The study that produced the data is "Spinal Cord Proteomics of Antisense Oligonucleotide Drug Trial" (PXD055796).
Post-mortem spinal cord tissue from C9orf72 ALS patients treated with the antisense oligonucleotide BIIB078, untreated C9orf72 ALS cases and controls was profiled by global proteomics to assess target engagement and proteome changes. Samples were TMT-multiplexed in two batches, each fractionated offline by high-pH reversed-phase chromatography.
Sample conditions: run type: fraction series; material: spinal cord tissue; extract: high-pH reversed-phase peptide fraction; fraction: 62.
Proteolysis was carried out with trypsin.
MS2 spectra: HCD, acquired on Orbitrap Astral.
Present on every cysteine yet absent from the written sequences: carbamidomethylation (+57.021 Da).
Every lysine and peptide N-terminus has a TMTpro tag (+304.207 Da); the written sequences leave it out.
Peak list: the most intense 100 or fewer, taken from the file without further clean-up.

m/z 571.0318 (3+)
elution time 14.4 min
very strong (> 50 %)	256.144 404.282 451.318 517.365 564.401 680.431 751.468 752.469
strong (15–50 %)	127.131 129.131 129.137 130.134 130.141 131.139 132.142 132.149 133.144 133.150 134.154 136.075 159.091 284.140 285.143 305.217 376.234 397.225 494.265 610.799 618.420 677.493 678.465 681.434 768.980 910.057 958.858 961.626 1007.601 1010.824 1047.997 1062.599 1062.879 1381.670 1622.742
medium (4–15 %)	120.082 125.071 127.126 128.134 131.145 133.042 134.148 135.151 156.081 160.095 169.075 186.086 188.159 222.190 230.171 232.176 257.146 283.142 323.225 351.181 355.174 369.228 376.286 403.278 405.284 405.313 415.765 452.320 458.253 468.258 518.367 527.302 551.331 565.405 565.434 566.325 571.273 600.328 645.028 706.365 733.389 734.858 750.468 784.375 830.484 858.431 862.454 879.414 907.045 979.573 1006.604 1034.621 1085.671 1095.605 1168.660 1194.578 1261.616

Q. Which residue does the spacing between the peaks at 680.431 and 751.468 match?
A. gap=71.037; residue=alanine (A); residue mass=71.037

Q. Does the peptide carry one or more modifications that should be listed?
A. No modification to report.

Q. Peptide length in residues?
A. Residue count: 9.

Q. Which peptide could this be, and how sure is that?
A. VLYAPWLLK (confidence 0.99)

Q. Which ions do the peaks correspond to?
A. y1 (451.32), y2 (564.40), y3 (677.49), b1 (404.28), b2 (517.37), b3 (680.43), b4 (751.47), a1 (376.29), internal APW (355.17), internal PWL (397.23), internal APWL (468.26), imm. Y (136.08), imm. W (159.09), reporter ion (127.13), reporter ion (127.13), reporter ion (128.13), reporter ion (129.13), reporter ion (129.14), reporter ion (130.13), reporter ion (130.14), reporter ion (131.14), reporter ion (131.15), reporter ion (132.14), reporter ion (132.15), reporter ion (133.14), reporter ion (133.15), reporter ion (134.15), reporter ion (134.15), reporter ion (135.15), b1 iso1 (405.28), y1 iso1 (452.32), b2 iso1 (518.37), y2 iso1 (565.41), b3 iso1 (681.43)

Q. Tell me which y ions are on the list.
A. y1, y2 and y3.

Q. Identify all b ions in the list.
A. b1, b2, b3 and b4.

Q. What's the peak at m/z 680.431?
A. m/z 680.431 is labelled b3, which refers to the first 3 residues (VLY), charge 1+.